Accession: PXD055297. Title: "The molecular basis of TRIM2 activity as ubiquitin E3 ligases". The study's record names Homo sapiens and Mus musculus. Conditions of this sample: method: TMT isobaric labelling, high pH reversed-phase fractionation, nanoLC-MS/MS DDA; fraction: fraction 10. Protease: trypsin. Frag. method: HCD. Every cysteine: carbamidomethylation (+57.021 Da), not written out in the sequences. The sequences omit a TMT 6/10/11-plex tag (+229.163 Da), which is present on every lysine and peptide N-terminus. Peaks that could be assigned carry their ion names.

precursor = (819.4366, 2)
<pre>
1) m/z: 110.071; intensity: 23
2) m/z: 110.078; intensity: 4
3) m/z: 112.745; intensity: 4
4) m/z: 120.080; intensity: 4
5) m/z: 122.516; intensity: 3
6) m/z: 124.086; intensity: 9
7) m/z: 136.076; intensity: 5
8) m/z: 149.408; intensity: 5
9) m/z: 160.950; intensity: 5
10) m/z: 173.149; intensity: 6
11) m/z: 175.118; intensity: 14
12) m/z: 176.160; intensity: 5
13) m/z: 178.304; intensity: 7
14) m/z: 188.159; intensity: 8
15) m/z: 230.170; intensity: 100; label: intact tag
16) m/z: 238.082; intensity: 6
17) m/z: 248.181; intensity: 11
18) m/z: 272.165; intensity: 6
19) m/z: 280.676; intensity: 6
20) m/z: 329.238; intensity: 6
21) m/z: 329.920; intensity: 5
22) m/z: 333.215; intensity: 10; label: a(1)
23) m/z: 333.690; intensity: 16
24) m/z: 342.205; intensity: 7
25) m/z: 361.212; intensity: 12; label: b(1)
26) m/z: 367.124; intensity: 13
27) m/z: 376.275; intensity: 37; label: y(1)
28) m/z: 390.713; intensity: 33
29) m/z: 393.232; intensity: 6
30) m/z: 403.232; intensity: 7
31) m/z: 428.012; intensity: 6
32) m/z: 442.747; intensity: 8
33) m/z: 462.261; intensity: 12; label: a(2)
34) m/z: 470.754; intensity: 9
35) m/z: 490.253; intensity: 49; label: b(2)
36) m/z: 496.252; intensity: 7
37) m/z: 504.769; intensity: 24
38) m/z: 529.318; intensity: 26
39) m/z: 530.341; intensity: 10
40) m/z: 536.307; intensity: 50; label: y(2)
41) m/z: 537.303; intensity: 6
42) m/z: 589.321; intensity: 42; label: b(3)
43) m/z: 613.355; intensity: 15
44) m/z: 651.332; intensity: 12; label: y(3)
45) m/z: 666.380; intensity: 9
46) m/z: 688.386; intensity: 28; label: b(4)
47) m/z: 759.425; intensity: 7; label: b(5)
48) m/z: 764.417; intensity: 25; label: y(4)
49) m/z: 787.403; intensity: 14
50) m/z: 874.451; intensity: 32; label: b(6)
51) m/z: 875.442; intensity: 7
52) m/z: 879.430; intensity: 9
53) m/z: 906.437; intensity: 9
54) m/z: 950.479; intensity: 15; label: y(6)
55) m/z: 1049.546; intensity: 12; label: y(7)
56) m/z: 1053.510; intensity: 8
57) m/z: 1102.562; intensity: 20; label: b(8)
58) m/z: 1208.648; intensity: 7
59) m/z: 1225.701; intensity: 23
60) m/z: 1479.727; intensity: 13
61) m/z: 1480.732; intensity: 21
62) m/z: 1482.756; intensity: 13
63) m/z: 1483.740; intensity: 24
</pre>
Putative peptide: MEVVADIDCK
Confidence: 0.99
Also possible: none found
Modified residues: only the fixed ones
Precursor error: +1.0 ppm
Matched intensity: 48%
Bonds covered: 9 of 9
Protein's organism: Mus musculus
Measured neutral mass: 1636.859 Da